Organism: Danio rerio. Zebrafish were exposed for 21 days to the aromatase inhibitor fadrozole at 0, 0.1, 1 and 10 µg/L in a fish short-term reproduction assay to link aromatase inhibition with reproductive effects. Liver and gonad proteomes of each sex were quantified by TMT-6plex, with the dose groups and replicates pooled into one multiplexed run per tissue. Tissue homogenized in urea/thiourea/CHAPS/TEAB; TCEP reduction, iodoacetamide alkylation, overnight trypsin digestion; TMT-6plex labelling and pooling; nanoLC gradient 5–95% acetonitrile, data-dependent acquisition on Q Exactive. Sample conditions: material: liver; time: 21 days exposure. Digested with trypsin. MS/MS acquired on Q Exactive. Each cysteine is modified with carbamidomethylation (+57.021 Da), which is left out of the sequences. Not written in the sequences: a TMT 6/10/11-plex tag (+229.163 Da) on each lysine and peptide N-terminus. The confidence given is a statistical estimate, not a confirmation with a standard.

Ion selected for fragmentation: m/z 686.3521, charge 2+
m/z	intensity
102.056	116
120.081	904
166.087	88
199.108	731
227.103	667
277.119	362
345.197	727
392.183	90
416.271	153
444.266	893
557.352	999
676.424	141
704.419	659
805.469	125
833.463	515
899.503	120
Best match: DVIFEFPEF
Probability correct: 0.99
Monoisotopic mass: 1370.6961 Da
Error: -4.7 ppm
Explained intensity: 98%
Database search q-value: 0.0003
Source protein: Small ribosomal subunit protein eS7 (rps7, P62084)
Position in protein: 184-192
Species: Danio rerio
Neutral mass: 1370.690 Da
Peak annotations: 557.352 (b3) | 120.081 (immonium F) | 444.266 (b2) | 199.108 (int(PE-CO)) | 345.197 (b1) | 227.103 (int(PE)) | 704.419 (b4) | 833.463 (b5) | 277.119 (y2-H2O) | 416.271 (a2) | 676.424 (a4) | 805.469 (a5) | 102.056 (immonium E) | 392.183 (y3) | 166.087 (y1)